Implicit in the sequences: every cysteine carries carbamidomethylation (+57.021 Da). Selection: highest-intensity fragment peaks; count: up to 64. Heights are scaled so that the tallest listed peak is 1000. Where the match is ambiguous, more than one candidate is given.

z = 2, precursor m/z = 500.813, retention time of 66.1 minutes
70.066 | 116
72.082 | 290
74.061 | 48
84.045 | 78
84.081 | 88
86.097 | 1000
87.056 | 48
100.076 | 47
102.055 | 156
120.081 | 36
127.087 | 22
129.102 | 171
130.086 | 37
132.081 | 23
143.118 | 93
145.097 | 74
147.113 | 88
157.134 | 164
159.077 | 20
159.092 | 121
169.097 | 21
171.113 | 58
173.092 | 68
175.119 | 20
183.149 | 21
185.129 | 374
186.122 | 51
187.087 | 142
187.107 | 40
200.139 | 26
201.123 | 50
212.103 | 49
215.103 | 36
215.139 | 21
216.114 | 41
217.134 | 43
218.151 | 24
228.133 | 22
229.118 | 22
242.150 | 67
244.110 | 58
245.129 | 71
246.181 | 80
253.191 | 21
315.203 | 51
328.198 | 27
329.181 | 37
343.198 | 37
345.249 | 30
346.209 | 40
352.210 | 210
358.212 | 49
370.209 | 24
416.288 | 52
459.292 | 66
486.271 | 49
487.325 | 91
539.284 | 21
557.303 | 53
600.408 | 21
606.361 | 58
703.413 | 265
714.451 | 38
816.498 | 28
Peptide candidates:
1. LALPFLQAK (0.99)
Modified residues: none
Chemical formula: C49H81N11O11
Calculated mass: 999.6117 Da
Matched intensity: 60%
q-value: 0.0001
Peak annotations:
86.097 → imm. L/I
185.129 → b2
703.413 → y6
352.210 → y6 2+
129.102 → y1-H2O
157.134 → a2
70.066 → imm. P
147.113 → y1
84.081 → imm. K-NH3
84.045 → imm. Q-NH3
245.129 → internal PF
242.150 → internal LQ
459.292 → y4
606.361 → y5
201.123 → y2-NH3
486.271 → internal PFLQ
358.212 → internal LPF
217.134 → internal PF-CO
346.209 → y3
329.181 → y3-NH3
130.086 → y1-NH3
120.081 → imm. F
816.498 → y7
328.198 → y3-H2O
200.139 → y2-H2O
218.151 → y2
Probable co-eluting peptide: ATGIVDVENLAAVVK, 3+, precursor 500.29. Ions: b2 173.092, y2 246.181, b4 343.198, y3 345.249, y4 416.288, y5 487.325, y6 600.408, y7 714.451

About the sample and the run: Sampled organism(s): Moorella thermoacetica ATCC 39073. The sample: strain: ATCC 39073; material: spores; treatment: sporulation at 55 °C; medium: meat liver agar; extract: total spore protein extract. Proteolysis was carried out with trypsin. Instrument: Exactive Plus (fragmentation by HCD).